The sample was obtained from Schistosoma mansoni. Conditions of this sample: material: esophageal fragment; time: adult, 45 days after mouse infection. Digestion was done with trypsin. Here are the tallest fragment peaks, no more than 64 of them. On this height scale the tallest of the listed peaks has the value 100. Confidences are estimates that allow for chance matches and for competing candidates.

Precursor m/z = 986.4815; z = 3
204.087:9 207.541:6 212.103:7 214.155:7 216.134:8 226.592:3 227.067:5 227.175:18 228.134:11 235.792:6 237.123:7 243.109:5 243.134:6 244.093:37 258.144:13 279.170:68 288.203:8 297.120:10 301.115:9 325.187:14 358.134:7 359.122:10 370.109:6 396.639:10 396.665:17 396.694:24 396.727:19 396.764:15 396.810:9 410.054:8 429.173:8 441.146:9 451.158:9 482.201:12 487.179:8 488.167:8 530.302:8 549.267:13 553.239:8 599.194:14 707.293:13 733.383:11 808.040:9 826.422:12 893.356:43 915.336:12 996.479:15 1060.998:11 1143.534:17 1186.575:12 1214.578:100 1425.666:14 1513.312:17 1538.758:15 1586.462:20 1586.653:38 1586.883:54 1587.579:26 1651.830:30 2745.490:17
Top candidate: SKGFELASADHAPNILNQDENEGQILF
Estimated confidence: probable, 90%
Close rivals: none
Theoretical neutral mass: 2956.4203 Da; Mass error: +0.8 ppm; Intensity explained: 40%; Cleavages seen: 9 of 26; Protein match: Putative atp synthase subunit d (G4VGY6); Residues: 224-250; Protein's organism: Schistosoma mansoni; Neutral mass: 2956.423 Da
Fragment ions:
y2	279.170
b2	216.134
b5	549.267
b7	733.383
b11	1143.534
b12	1214.578
b14	1425.666
b15	1538.758
b16	1651.830
b16 2+	826.422
b19-NH3 2+	996.479
b20-NH3 2+	1060.998
a12	1186.575
internal-NEG	301.115
internal-PNI	325.187
internal-NQD	358.134
internal-DEN	359.122
internal-NEGQ	429.173
internal-NQDE	487.179